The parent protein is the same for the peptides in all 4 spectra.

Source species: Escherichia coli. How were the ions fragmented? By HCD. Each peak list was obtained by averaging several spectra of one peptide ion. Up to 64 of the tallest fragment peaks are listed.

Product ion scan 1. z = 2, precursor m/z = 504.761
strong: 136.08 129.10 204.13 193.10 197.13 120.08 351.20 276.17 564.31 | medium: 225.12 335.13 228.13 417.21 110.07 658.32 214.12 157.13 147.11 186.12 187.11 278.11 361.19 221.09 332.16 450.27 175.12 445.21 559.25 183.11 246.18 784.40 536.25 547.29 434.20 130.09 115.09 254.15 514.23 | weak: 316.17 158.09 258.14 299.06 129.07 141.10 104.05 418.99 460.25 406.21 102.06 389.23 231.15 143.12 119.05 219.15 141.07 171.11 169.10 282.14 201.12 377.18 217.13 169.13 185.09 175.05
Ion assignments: [(136.08, "Imm-Y"), (204.13, "y(2)"), (193.10, "int. GY-28"), (197.13, "a(2)"), (120.08, "Imm-F"), (351.20, "y(3)"), (276.17, "int. FK"), (564.31, "y(5)"), (225.12, "b(2)"), (335.13, "int. GYN"), (417.21, "a(4)"), (658.32, "b(6)"), (214.12, "int. NV"), (186.12, "y(2)-18"), (187.11, "y(2)-17"), (278.11, "int. YN"), (361.19, "int. NVF"), (221.09, "int. GY"), (450.27, "y(4)"), (445.21, "b(4)"), (559.25, "b(5)"), (784.40, "y(7)"), (547.29, "y(5)-17"), (434.20, "int. GYNV"), (254.15, "a(3)"), (143.12, "int. LG-28"), (171.11, "int. LG"), (282.14, "b(3)"), (377.18, "int. YNV")]
Best hit: Q[-17.0265]LGYNVFKG (0.99)

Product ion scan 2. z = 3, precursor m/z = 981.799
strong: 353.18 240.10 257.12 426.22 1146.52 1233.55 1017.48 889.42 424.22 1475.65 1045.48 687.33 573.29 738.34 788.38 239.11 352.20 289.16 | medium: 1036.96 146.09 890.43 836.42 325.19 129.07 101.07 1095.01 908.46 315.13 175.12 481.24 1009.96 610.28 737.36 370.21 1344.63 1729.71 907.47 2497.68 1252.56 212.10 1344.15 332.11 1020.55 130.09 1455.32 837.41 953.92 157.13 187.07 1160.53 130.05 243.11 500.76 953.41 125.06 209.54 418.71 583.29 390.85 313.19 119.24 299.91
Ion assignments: [(353.18, "b(3)-17"), (240.10, "b(2)-17"), (257.12, "b(2)"), (426.22, "y(3)"), (1146.52, "y(9)"), (1233.55, "y(10)"), (1017.48, "y(8)"), (889.42, "y(7)"), (424.22, "b(4)-17"), (1475.65, "y(12)"), (1045.48, "y(18)^2"), (687.33, "y(5)"), (573.29, "y(4)"), (738.34, "y(12)^2"), (788.38, "y(6)"), (239.11, "b(2)-18"), (352.20, "b(3)-18"), (289.16, "y(2)"), (1036.96, "y(18)-17^2"), (890.43, "y(7)+i"), (836.42, "b(8)-18"), (129.07, "int. AG"), (101.07, "a(1)"), (1095.01, "y(19)^2"), (908.46, "b(9)-17"), (315.13, "int. GEQ"), (175.12, "y(1)"), (481.24, "b(5)-17"), (1009.96, "y(17)^2"), (610.28, "b(6)-17"), (737.36, "b(7)-18"), (370.21, "b(3)"), (1344.63, "y(24)^2+i"), (907.47, "b(9)-18"), (1344.15, "y(24)^2"), (332.11, "int. SDE"), (1020.55, "b(10)-18"), (837.41, "b(8)-17"), (953.92, "y(16)^2+i"), (187.07, "int. GE"), (243.11, "int. NQ"), (953.41, "y(16)^2"), (313.19, "int. QLA")]
Best hit: QQLAGEQVALSDEVNQSEQTTNFHNR (0.99)

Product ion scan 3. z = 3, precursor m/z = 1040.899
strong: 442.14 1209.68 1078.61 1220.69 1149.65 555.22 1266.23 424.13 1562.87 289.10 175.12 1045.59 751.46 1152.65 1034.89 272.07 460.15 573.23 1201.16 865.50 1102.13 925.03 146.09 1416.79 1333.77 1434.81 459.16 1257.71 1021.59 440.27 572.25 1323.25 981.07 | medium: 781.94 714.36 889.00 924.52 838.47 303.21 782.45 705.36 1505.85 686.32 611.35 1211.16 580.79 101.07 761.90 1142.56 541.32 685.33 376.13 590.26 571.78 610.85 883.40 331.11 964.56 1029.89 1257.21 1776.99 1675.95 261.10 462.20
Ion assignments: [(1209.68, "y(24)^2"), (1078.61, "y(10)"), (1220.69, "y(12)"), (1149.65, "y(11)"), (1266.23, "y(25)^2"), (1562.87, "y(16)"), (289.10, "b(2)"), (175.12, "y(1)"), (1045.59, "y(21)^2"), (751.46, "y(6)"), (1152.65, "y(23)^2"), (1034.89, "parent-18^3"), (272.07, "b(2)-17"), (460.15, "b(4)-17"), (573.23, "b(5)-17"), (1201.16, "y(24)-17^2"), (865.50, "y(7)"), (1102.13, "y(22)^2"), (925.03, "y(19)^2+i"), (1416.79, "y(28)^2"), (1333.77, "y(13)"), (1434.81, "y(14)"), (459.16, "b(4)-18"), (1257.71, "y(25)-17^2"), (1021.59, "y(9)"), (440.27, "y(3)"), (572.25, "b(5)-18"), (981.07, "y(20)^2"), (781.94, "y(16)^2"), (889.00, "y(18)^2"), (924.52, "y(19)^2"), (303.21, "y(2)"), (782.45, "y(16)^2+i"), (1505.85, "y(15)"), (686.32, "b(6)-17"), (611.35, "y(12)^2+i"), (101.07, "a(1)"), (1142.56, "b(10)-18"), (541.32, "y(4)"), (685.33, "b(6)-18"), (376.13, "b(3)"), (590.26, "b(5)"), (610.85, "y(12)^2"), (964.56, "y(8)"), (1257.21, "y(25)-18^2"), (1776.99, "y(18)"), (1675.95, "y(17)"), (261.10, "a(2)"), (462.20, "int. C[+57.0215]STL")]
Best hit: QC[+57.0215]STLLNTIELATLGATLAAGGVNPLTHKR (0.99)

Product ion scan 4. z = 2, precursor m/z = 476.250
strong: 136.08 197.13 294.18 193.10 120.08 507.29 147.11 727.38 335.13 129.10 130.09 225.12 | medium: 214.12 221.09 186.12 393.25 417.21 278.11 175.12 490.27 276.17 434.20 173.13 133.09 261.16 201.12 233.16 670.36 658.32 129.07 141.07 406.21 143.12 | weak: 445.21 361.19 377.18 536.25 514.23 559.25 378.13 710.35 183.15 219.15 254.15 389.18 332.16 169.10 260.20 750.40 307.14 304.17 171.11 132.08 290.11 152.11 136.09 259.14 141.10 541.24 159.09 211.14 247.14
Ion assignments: [(136.08, "Imm-Y"), (197.13, "a(2)"), (294.18, "y(2)"), (193.10, "int. GY-28"), (120.08, "Imm-F"), (507.29, "y(4)"), (147.11, "y(1)"), (727.38, "y(6)"), (335.13, "int. GYN"), (129.10, "y(1)-18"), (130.09, "y(1)-17"), (225.12, "b(2)"), (214.12, "int. NV"), (221.09, "int. GY"), (186.12, "int. NV-28"), (393.25, "y(3)"), (417.21, "a(4)"), (278.11, "int. YN"), (490.27, "y(4)-17"), (276.17, "y(2)-18"), (434.20, "int. GYNV"), (670.36, "y(5)"), (658.32, "b(6)"), (143.12, "int. LG-28"), (445.21, "b(4)"), (361.19, "int. NVF"), (377.18, "int. YNV"), (559.25, "b(5)"), (710.35, "y(6)-17"), (219.15, "int. VF-28"), (254.15, "y(4)^2"), (171.11, "int. LG"), (541.24, "b(5)-18"), (247.14, "int. VF")]
Best hit: Q[-17.0265]LGYNVFK (0.99)

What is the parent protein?
Glutaminase 1 (glsA1, P77454).

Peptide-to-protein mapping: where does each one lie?
QQLAGEQVALSDEVNQSEQTTNFHNR (144-169), QCSTLLNTIELATLGATLAAGGVNPLTHKR (195-224), QLGYNVFK (302-309), QLGYNVFKG (302-310).

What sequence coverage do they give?
21% of the sequence (65 out of 310 residues).